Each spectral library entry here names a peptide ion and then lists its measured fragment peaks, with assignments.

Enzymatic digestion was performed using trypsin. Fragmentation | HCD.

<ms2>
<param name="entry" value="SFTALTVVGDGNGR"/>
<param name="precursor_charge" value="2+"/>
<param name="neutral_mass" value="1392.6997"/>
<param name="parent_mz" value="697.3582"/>
<mz>101.069 102.053 110.069 110.074 120.078 120.084 129.099 129.106 136.065 136.072 136.079 143.122 145.093 145.101 147.108 147.117 155.076 155.086 156.072 156.081 159.080 159.087 159.096 173.086 173.096 173.122 173.133 175.112 175.123 183.069 183.081 201.092 201.128 207.104 207.117 215.144 226.124 227.282 232.146 235.096 235.113 237.128 249.103 249.129 256.098 267.114 268.171 274.109 285.125 286.182 298.109 310.120 318.124 318.151 336.161 355.130 355.203 361.193 369.220 371.177 386.174 389.188 403.205 407.193 420.157 438.163 456.172 472.220 490.230 502.267 503.265 518.230 520.279 556.273 558.226 571.289 575.254 585.304 589.300 600.318 603.314 655.342 657.293 674.322 702.387 756.390 773.391 830.414 856.428 874.438 919.455 953.488 969.513 987.523 1040.554 1058.560 1075.483 1084.529 1108.531 1159.609</mz>
<height>0.04 0.05 0.14 0.11 0.08 0.07 0.04 0.05 0.04 0.11 0.14 0.04 0.04 0.05 0.03 0.05 0.04 0.07 0.12 0.22 0.04 0.05 0.09 0.08 0.20 0.11 0.27 0.03 0.07 0.03 0.08 0.03 0.08 0.10 0.33 0.04 0.03 0.04 0.03 0.04 0.18 0.03 0.04 0.04 0.04 0.09 0.04 0.03 0.06 0.04 0.05 0.03 0.04 0.38 0.17 0.03 0.03 0.06 0.06 0.05 0.16 0.30 0.53 0.10 0.03 0.08 0.05 0.07 0.04 0.06 0.08 0.07 0.05 0.19 0.04 0.05 0.55 0.05 0.04 0.20 0.06 0.08 0.03 0.74 0.03 0.12 0.46 0.04 0.04 1.00 0.07 0.10 0.05 0.40 0.03 0.21 0.03 0.06 0.06 0.13</height>
<label>"" "" "" "" "" "" "" "" "" "" "" "" "" "" "" "" "" "" "" "" "" "" "" "" "" "" "" "" "" "" "" "" "" "" "" "" "" "" "" "" "" "" "" "" "" "" "" "" "" "" "" "" "" "" "" "" "" "" "" "" "" "" "y4" "b4" "" "" "" "" "" "b5-H2O" "" "y5" "b5" "" "y6-NH3" "" "y6" "" "" "" "b6-H2O" "" "y7-NH3" "y7" "b7-H2O" "" "y8" "" "y9-H2O" "y9" "" "" "y10-H2O" "y10" "y11-H2O" "y11" "" "" "" "y12"</label>
</ms2>
Posterior probability: 99%

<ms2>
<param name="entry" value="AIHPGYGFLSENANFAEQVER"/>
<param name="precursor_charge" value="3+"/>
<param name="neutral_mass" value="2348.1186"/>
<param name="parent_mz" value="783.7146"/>
<mz>101.071 102.055 104.053 110.067 110.071 120.081 129.066 129.102 130.065 130.086 136.076 145.097 147.076 147.113 157.134 158.092 159.092 170.060 172.116 173.092 173.129 175.119 177.102 181.108 183.113 183.149 186.087 187.109 199.071 199.181 201.124 204.098 209.104 216.098 217.082 217.137 223.156 226.081 227.267 227.283 228.134 232.141 234.124 235.120 240.099 242.150 244.093 245.132 251.150 297.120 298.119 304.159 304.178 322.188 331.126 331.209 336.681 357.177 359.175 403.231 408.214 468.269 494.241 531.291 587.270 600.250 635.317 639.323 642.324 660.333 672.358 679.331 696.346 731.368 731.444 741.355 772.378 809.887 815.407 841.398 843.414 878.438 928.500 956.506 958.420 975.455 992.481 1025.524 1036.475 1061.457 1063.516 1154.559 1172.577 1177.567 1286.591 1306.613 1393.632 1471.697 2013.702 2185.616</mz>
<height>0.15 0.15 0.29 0.06 1.00 0.52 0.05 0.09 0.45 0.07 0.26 0.06 0.06 0.07 0.05 0.09 0.26 0.07 0.17 0.05 0.05 0.46 0.06 0.10 0.06 0.06 0.14 0.05 0.06 0.11 0.08 0.05 0.23 0.07 0.13 0.45 0.09 0.08 0.19 0.29 0.07 0.13 0.07 0.05 0.06 0.05 0.13 0.08 0.08 0.05 0.08 0.10 0.10 0.29 0.07 0.09 0.05 0.08 0.07 0.15 0.06 0.06 0.08 0.21 0.05 0.05 0.08 0.10 0.07 0.42 0.13 0.07 0.11 0.79 0.07 0.07 0.05 0.06 0.07 0.05 0.39 0.44 0.06 0.22 0.05 0.15 0.49 0.09 0.09 0.06 0.19 0.05 0.13 0.11 0.05 0.07 0.07 0.07 0.05 0.06</height>
<label>"Q immonium" "E immonium" "" "" "H immonium" "F immonium" "" "" "" "" "Y immonium" "" "" "" "a2" "y1-NH3" "" "" "" "" "int LS-CO" "y1" "" "" "int LS-H2O" "" "int NA" "" "int SE-H2O" "" "int LS" "" "" "int EN-CO" "int SE" "" "int IH-CO" "int EN-H2O" "" "" "int QV" "" "" "int HP" "" "" "int EN" "" "int IH" "" "" "y2" "b3-H2O" "b3" "int SEN" "" "" "int EQV" "" "y3" "" "" "" "y4" "" "" "int PGYGFL" "b6" "y5-H2O" "y5" "" "b13++" "b7" "y6" "" "" "" "b15++" "" "" "b8" "y7" "a9" "b9" "" "y8-NH3" "y8" "b10-H2O" "" "" "y9" "b11-H2O" "b11" "y10" "" "y11" "y12" "b14" "" ""</label>
</ms2>
Posterior probability: 99%

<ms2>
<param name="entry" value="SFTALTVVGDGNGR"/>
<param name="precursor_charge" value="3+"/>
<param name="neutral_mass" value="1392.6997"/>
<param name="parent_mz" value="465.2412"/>
<mz>101.071 110.071 112.087 116.071 120.081 127.050 129.102 136.076 143.118 145.061 145.097 155.118 156.077 157.097 157.134 158.093 159.092 162.092 171.150 172.072 173.056 173.092 173.129 175.119 185.129 185.165 187.144 197.129 201.124 207.113 213.160 215.115 215.139 227.279 229.094 231.113 232.141 235.108 241.155 249.124 268.166 270.612 272.124 279.134 286.176 290.150 296.196 302.149 312.131 314.208 318.145 329.156 336.156 337.188 337.665 346.184 351.203 355.197 359.125 361.186 367.233 368.169 369.153 369.214 371.172 385.194 386.178 387.223 389.183 401.182 403.205 407.192 454.214 468.281 472.220 490.231 496.227 501.208 502.267 518.231 520.276 541.202 557.243 558.229 567.293 571.288 575.254 576.305 585.302 589.298 603.315 621.325 656.310 674.322 684.370 686.370 702.384 773.390 815.430 874.439</mz>
<height>0.02 0.06 0.02 0.01 0.14 0.03 0.04 0.03 0.02 0.01 0.05 0.01 0.02 0.03 0.01 0.04 0.02 0.03 0.03 0.02 0.03 0.07 0.04 0.09 0.02 0.04 0.01 0.04 0.04 0.38 0.02 0.02 0.04 0.05 0.01 0.02 0.05 0.11 0.02 0.01 0.06 0.01 0.02 0.03 0.05 0.01 0.02 0.02 0.01 0.02 0.11 0.02 0.08 0.02 0.01 0.02 0.02 0.02 0.02 0.02 0.01 0.02 0.03 0.07 0.03 0.01 0.03 0.02 0.11 0.02 0.52 0.04 0.02 0.02 0.06 0.06 0.03 0.02 0.04 0.17 0.03 0.01 0.03 0.04 0.02 0.06 1.00 0.01 0.09 0.02 0.11 0.03 0.02 0.34 0.03 0.02 0.03 0.06 0.03 0.04</height>
<label>"" "" "R-NH3 immonium" "" "F immonium" "" "int VG-CO" "" "" "int GD-CO" "int TA-CO" "" "" "int VG" "int AL-CO" "y1-NH3" "" "" "" "int GN" "int GD" "int TA" "int TV-CO" "y1" "int AL" "" "int LT-CO" "int LT-H2O" "int TV" "a2" "" "y2-NH3" "int LT" "" "int GNG" "int FT-H2O" "y2" "b2" "" "int FT" "int TAL-H2O" "" "int VGD" "" "int TAL" "" "int LTV-H2O" "" "" "int LTV" "b3-H2O" "y3-NH3" "b3" "" "y7++" "y3" "" "" "" "" "" "" "" "" "" "y4-H2O" "y4-NH3" "int TALT" "b4-H2O" "" "y4" "b4" "" "" "" "" "" "y5-NH3" "b5-H2O" "y5" "b5" "" "y6-H2O" "y6-NH3" "" "" "y6" "" "" "" "b6-H2O" "b6" "y7-H2O" "y7" "" "" "b7-H2O" "y8" "" "y9"</label>
</ms2>
Posterior probability: 99%